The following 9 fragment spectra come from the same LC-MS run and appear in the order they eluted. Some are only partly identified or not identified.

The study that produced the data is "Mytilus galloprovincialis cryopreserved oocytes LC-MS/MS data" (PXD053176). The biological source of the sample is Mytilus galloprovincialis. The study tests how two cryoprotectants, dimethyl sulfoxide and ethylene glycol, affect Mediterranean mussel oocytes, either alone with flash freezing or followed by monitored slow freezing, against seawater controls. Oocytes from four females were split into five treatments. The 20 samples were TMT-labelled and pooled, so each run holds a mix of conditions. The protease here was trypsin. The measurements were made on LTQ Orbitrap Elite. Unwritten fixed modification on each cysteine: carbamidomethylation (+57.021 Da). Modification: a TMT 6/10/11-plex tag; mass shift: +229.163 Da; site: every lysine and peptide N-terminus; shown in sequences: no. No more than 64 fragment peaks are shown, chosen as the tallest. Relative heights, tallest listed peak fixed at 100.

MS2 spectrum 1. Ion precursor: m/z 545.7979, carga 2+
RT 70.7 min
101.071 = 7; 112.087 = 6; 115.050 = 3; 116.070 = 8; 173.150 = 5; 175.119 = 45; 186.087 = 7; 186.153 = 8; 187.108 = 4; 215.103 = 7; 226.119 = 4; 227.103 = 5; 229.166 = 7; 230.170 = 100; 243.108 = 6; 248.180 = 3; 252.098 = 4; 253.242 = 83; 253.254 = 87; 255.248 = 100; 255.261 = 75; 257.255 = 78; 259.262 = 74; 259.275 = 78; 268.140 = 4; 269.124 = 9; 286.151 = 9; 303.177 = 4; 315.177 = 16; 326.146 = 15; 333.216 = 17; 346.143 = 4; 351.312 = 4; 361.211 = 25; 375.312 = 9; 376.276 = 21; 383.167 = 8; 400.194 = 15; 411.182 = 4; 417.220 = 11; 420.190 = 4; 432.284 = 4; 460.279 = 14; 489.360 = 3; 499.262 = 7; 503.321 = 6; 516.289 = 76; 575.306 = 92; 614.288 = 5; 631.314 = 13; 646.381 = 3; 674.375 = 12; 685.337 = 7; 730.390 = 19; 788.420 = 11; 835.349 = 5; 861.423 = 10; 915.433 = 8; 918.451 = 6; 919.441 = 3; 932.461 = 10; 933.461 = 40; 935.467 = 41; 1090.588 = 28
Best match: MVDVGGQR [0.99]
Matched intensity: 38%
Measured neutral mass: 1089.581 Da
Stretches of unproven order: none
Annotation: 230.170 [cleaved tag], 575.306 [b3], 516.289 [y5], 175.119 [y1], 1090.588 [precursor], 361.211 [b1], 730.390 [y7], 333.216 [a1], 400.194 [y4-NH3], 460.279 [b2], 631.314 [y6], 674.375 [b4], 417.220 [y4], 788.420 [b6], 286.151 [y2-NH3], 101.071 [immonium Q], 499.262 [y5-NH3], 243.108 [internal GGQ], 112.087 [immonium R-NH3], 614.288 [y6-NH3], 432.284 [a2], 303.177 [y2], 646.381 [a4]

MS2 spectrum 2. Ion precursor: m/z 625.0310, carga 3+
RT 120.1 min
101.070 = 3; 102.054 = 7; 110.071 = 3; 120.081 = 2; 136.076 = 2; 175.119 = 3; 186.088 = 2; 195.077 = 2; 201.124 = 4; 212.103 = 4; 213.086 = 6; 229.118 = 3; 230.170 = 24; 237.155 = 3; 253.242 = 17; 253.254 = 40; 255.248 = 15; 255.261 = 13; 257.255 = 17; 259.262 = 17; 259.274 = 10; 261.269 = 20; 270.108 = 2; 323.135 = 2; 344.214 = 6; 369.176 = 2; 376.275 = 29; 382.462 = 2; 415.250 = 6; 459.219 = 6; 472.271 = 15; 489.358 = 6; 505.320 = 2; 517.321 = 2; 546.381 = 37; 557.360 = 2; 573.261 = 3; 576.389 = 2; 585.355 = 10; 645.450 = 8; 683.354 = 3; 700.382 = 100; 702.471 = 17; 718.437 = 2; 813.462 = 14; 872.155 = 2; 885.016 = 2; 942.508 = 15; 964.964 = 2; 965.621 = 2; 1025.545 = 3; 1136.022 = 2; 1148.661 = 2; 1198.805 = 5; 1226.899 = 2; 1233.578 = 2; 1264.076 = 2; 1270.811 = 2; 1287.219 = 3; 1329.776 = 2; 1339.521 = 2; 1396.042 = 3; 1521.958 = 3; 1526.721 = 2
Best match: NAGLDIETQGVGIK [0.99]
Matched intensity: 57%
Measured neutral mass: 1872.071 Da
Stretches of unproven order: T8-Q9
Annotation: 700.382 [b5], 546.381 [y3], 376.275 [y1], 230.170 [cleaved tag], 702.471 [y5], 942.508 [b7], 472.271 [b3], 813.462 [b6], 585.355 [b4], 645.450 [y4], 102.054 [immonium E], 489.358 [y2], 344.214 [b1], 415.250 [b2], 201.124 [internal LD-CO], 101.070 [immonium Q], 1025.545 [b8-H2O], 683.354 [b5-NH3], 229.118 [internal LD], 557.360 [a4], 186.088 [internal QG]

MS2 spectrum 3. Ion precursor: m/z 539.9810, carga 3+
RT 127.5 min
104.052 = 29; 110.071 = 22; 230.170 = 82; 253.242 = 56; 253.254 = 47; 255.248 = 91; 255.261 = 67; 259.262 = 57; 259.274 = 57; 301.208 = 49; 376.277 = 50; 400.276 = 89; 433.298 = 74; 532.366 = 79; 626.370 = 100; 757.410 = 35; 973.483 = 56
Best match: AVPEMTDIVGK [0.99]
Matched intensity: 62%
Measured neutral mass: 1616.921 Da
Stretches of unproven order: P3-E4, T6-D7
Annotation: 626.370 [b4], 400.276 [b2], 230.170 [cleaved tag], 532.366 [y3], 433.298 [y2], 973.483 [b7], 376.277 [y1], 301.208 [b1], 757.410 [b5], 104.052 [immonium M]

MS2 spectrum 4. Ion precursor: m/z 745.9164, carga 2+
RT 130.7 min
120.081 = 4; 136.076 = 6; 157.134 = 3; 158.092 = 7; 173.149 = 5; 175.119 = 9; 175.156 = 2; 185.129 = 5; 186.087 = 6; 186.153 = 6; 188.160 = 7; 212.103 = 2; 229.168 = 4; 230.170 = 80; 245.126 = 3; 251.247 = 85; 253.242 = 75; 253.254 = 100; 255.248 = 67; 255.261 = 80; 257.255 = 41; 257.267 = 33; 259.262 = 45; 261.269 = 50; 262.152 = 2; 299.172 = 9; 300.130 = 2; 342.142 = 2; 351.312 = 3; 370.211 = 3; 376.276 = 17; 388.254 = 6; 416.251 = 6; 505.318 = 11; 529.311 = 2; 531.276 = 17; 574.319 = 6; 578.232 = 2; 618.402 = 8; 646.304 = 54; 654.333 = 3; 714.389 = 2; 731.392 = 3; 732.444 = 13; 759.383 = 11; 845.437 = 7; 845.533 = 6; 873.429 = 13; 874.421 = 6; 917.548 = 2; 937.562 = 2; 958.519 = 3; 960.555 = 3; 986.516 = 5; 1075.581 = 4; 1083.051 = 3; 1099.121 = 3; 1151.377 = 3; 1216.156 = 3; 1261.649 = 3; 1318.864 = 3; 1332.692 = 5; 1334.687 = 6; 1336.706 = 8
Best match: WDDINLEK [0.99]
Matched intensity: 27%
Measured neutral mass: 1489.818 Da
Stretches of unproven order: none
Annotation: 230.170 [cleaved tag], 646.304 [b3], 531.276 [b2], 376.276 [y1], 873.429 [b5], 732.444 [y4], 759.383 [b4], 505.318 [y2], 618.402 [y3], 845.437 [a5], 388.254 [a1], 416.251 [b1], 845.533 [y5], 986.516 [b6], 1075.581 [y7], 960.555 [y6], 958.519 [a6], 731.392 [a4]

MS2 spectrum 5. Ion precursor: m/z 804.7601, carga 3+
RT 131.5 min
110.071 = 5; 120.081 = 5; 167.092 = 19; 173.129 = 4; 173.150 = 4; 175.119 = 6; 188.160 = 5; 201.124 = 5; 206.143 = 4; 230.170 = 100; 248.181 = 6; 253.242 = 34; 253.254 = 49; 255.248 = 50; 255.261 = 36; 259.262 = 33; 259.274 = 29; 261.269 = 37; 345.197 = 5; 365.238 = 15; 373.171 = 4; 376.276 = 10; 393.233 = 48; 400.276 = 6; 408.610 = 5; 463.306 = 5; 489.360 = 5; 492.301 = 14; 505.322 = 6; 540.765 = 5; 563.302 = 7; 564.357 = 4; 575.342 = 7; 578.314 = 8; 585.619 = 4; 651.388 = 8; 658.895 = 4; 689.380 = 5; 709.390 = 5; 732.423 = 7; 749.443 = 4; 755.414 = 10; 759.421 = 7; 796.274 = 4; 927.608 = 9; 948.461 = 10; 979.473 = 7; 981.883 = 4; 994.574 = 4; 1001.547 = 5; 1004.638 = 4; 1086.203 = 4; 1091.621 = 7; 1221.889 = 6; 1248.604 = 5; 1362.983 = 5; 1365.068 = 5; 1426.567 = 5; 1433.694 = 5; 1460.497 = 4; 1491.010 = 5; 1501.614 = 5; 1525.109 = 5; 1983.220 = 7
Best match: YGQGPTDLSGLDQSLSTSK [0.90]
Matched intensity: 27%
Measured neutral mass: 2411.258 Da
Stretches of unproven order: G2-Q3, G4-D7, L8-L15
Annotation: 230.170 [cleaved tag], 393.233 [b1], 365.238 [a1], 376.276 [y1], 948.461 [b7], 578.314 [b3], 651.388 [y4], 463.306 [y2], 564.357 [y3]

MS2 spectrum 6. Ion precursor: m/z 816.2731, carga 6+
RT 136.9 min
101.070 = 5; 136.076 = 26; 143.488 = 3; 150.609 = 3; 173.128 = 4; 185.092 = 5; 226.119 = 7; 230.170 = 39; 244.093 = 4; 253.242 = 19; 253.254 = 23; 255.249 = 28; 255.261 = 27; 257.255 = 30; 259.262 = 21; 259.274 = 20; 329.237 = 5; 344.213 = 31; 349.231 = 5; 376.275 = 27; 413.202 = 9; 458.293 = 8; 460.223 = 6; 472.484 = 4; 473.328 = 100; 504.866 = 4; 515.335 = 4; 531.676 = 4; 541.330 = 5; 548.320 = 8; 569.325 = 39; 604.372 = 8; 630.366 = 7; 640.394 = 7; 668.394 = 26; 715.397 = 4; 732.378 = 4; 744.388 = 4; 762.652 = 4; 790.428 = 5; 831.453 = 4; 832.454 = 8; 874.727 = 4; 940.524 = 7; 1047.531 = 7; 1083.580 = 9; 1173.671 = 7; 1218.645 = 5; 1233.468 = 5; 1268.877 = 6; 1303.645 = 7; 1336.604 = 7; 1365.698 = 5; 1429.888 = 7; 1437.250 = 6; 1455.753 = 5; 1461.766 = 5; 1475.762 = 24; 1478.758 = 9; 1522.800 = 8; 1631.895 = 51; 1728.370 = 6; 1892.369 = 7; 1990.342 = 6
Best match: NPQVYTNGLQADVHDKPDQLEKPLTMQPSLDQMPK [0.60]
Measured neutral mass: 4891.595 Da
Annotation: 473.328 [y2], 230.170 [cleaved tag], 569.325 [b3], 344.213 [b1], 376.275 [y1], 136.076 [immonium Y], 668.394 [b4], 413.202 [internal PSLD], 604.372 [y3], 640.394 [a4], 940.524 [internal PDQLEK], 101.070 [immonium Q], 541.330 [a3], 715.397 [y4-NH3], 831.453 [b5]

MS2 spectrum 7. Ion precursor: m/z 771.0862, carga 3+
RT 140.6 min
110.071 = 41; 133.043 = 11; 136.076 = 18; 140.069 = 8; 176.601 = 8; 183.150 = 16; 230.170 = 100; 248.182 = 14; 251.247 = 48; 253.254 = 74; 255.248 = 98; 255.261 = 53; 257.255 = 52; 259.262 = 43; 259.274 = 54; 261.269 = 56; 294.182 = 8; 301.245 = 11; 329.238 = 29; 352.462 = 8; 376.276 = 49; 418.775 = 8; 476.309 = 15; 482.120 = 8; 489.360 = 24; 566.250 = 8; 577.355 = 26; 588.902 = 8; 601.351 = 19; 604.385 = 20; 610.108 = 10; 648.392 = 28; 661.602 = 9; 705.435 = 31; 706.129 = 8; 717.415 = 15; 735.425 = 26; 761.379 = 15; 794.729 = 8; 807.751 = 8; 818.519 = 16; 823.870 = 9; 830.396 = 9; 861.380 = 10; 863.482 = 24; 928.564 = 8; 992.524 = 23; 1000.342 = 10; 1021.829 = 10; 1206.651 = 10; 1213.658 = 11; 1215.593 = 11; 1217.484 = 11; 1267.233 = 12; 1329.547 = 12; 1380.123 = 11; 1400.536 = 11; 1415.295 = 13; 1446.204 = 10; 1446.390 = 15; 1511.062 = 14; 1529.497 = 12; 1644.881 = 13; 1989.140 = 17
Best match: VFTASQETSDTPLTDLK [0.99]
Matched intensity: 32%
Measured neutral mass: 2310.237 Da
Stretches of unproven order: T8-P12
Annotation: 230.170 [cleaved tag], 376.276 [y1], 705.435 [y4], 329.238 [b1], 648.392 [b4], 735.425 [b5], 577.355 [b3], 489.360 [y2], 863.482 [b6], 992.524 [b7], 604.385 [y3], 818.519 [y5], 476.309 [b2], 717.415 [b5-H2O], 301.245 [a1], 294.182 [y3-NH3++]

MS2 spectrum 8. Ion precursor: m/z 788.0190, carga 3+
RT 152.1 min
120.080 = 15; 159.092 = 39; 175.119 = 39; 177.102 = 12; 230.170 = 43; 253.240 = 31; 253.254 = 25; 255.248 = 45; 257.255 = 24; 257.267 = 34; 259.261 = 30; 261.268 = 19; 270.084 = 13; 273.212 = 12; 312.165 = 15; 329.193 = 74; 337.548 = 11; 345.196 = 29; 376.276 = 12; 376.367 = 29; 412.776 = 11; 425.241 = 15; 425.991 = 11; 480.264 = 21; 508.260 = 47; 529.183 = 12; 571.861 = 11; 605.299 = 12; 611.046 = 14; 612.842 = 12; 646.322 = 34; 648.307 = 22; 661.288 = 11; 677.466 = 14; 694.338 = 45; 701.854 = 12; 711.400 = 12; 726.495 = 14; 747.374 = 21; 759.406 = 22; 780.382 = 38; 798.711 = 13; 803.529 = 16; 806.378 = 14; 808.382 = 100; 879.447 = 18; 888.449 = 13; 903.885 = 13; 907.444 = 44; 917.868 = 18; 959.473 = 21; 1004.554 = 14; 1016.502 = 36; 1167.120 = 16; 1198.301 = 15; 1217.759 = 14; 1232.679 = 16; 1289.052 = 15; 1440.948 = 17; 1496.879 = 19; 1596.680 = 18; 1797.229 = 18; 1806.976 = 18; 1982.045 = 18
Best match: DYWNVLSCECSAGFDGPR [0.99]
Matched intensity: 40%
Measured neutral mass: 2361.035 Da
Stretches of unproven order: L6-C10, S11-A12, G13-D15, G16-P17
Annotation: 808.382 [b4], 329.193 [y3], 508.260 [b2], 694.338 [b3], 907.444 [b5], 230.170 [cleaved tag], 175.119 [y1], 159.092 [immonium W], 780.382 [a4], 345.196 [b1], 648.307 [y6], 480.264 [a2], 120.080 [immonium F], 312.165 [y3-NH3], 806.378 [y8]

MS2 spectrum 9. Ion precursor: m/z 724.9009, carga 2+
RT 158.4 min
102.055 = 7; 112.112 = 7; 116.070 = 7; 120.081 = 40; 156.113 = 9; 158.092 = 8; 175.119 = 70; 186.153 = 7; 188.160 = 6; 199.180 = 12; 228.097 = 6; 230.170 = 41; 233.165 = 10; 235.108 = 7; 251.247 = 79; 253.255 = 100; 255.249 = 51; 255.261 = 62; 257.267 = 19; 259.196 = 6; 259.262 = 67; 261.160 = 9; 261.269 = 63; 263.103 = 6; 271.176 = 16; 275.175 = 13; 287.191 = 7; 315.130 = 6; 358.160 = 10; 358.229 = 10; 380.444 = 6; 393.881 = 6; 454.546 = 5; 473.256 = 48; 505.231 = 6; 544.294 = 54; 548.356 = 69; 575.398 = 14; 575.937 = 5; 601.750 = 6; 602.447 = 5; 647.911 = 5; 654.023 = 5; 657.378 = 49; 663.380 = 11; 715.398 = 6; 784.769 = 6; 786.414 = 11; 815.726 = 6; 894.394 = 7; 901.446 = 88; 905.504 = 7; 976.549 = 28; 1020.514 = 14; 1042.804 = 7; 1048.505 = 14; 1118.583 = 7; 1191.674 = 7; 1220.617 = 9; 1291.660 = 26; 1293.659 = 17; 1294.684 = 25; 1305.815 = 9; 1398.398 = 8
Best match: GADALEDFLIR [0.99]
Matched intensity: 45%
Measured neutral mass: 1447.787 Da
Stretches of unproven order: none
Annotation: 901.446 [b7], 175.119 [y1], 548.356 [y4], 544.294 [b4], 657.378 [b5], 473.256 [b3], 230.170 [cleaved tag], 120.081 [immonium F], 976.549 [y8], 271.176 [y2-NH3], 1048.505 [b8], 1020.514 [a8], 786.414 [b6], 663.380 [y5], 358.160 [internal LED], 358.229 [b2], 158.092 [y1-NH3], 287.191 [b1], 905.504 [y7], 102.055 [immonium E], 259.196 [a1], 505.231 [internal LEDF]